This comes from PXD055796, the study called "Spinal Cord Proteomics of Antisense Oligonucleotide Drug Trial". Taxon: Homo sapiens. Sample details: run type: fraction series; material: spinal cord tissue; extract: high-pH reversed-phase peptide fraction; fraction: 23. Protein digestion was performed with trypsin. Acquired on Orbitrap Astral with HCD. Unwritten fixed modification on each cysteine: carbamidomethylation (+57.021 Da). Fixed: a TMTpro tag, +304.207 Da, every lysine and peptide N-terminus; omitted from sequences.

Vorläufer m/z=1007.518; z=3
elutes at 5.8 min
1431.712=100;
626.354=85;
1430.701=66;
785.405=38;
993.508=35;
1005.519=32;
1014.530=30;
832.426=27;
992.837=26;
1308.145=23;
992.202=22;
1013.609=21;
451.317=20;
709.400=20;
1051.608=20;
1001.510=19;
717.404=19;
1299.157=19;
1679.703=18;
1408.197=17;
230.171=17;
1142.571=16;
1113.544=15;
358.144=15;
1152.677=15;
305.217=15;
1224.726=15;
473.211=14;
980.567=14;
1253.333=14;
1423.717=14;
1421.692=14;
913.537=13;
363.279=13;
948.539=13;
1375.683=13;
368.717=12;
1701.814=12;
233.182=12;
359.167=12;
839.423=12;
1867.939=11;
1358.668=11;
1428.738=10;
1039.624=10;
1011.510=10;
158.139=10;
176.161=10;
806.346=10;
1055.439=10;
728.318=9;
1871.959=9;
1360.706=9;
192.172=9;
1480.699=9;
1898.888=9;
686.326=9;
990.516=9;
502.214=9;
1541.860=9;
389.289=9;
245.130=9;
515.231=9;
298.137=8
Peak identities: 451.32 (y1 +K); 709.40 (y3 +EE); 1541.86 (y8); 1014.53 (y12(2+)); 1308.15 (y17(2+)); 993.51 (b6); 1005.52 (y12-18(2+)); 1299.16 (y17-18(2+)); 717.40 (b4-18); 1001.51 (p-18(3+))
Ranked matches:
1. TETVEEPMEEEEAAKEEK (high)
Modifications: only the fixed ones
Calculated mass: 3019.5365 Da
Explained intensity: 19%
Cleavages seen: 5 of 17
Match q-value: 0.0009
Protein: Endoplasmin (HSP90B1, P14625)
Stretches of unproven order: E2-E6, P7-E10, E11-K15